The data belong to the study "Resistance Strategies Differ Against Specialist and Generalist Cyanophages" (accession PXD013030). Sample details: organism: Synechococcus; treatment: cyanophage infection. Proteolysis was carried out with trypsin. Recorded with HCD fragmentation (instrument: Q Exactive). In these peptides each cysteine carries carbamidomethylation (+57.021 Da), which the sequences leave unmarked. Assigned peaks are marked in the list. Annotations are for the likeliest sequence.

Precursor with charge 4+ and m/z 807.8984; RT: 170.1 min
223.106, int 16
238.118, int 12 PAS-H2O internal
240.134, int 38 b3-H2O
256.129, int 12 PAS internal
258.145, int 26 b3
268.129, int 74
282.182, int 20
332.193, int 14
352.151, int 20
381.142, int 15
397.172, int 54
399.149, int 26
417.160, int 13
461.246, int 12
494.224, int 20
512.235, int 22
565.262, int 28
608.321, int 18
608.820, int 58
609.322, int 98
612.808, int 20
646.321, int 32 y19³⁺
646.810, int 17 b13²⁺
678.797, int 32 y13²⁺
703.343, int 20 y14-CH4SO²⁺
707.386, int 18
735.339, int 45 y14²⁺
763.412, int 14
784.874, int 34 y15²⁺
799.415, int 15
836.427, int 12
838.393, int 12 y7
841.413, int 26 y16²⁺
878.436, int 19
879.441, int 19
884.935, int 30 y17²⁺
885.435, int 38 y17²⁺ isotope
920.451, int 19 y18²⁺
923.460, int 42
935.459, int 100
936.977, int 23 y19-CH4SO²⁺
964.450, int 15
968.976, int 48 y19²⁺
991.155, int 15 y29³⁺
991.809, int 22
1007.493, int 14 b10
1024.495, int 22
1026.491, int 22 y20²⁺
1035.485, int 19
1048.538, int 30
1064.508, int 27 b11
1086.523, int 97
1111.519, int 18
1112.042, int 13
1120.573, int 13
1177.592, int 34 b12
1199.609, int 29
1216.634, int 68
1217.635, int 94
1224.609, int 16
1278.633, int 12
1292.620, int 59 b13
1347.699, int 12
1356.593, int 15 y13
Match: SAVANAEHNLGLDPASLVISSASADM(+15.99)GPSM(+15.99)KR
Confidence: 0.90
Other contenders: nothing close
Modified residues: oxidation on M26 and oxidation on M30
Calculated mass: 3227.5551 Da
Precursor mass error: +2.9 ppm
Bond coverage: 12 of 31
Precursor neutral mass: 3227.564 Da
Residues whose order the peaks leave open: S1-V3, A4-L10, S20-D25, M26-R32